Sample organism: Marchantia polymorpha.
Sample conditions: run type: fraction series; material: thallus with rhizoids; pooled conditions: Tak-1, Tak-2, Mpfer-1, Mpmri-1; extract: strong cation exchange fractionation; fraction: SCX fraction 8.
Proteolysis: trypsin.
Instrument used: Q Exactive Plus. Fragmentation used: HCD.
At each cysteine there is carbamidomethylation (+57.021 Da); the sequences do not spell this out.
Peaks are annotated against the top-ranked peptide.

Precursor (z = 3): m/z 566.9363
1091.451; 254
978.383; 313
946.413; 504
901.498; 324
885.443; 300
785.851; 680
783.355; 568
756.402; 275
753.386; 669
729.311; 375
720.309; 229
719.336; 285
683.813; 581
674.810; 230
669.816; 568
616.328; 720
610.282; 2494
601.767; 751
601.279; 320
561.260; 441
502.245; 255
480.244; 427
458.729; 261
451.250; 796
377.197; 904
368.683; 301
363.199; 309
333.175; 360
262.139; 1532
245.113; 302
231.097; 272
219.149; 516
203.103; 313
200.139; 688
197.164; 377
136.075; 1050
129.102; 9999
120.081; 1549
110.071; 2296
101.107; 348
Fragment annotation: [(101.107, "a1"), (110.071, "imm H"), (120.081, "imm F"), (136.075, "imm Y"), (200.139, "int(AK)"), (245.113, "y2-NH3"), (262.139, "y2"), (333.175, "y3"), (368.683, "b7-NH3²⁺"), (377.197, "b7²⁺"), (458.729, "b8²⁺"), (480.244, "y4"), (502.245, "b9²⁺"), (561.260, "p-NH3³⁺"), (601.279, "b11-H2O²⁺"), (601.767, "b11-NH3²⁺"), (610.282, "b11²⁺"), (616.328, "b6"), (674.810, "b12-H2O²⁺"), (683.813, "b12²⁺"), (719.336, "b13²⁺"), (720.309, "y13-H2O²⁺"), (729.311, "y13²⁺"), (753.386, "b7"), (783.355, "y7"), (785.851, "y14²⁺"), (946.413, "y8")]
Rank 1: KLESSAHYSTDFAKD
Estimated probability: 0.99
Intensity explained: 57%
Cleavages seen: 9 of 14
Observed mass: 1697.787 Da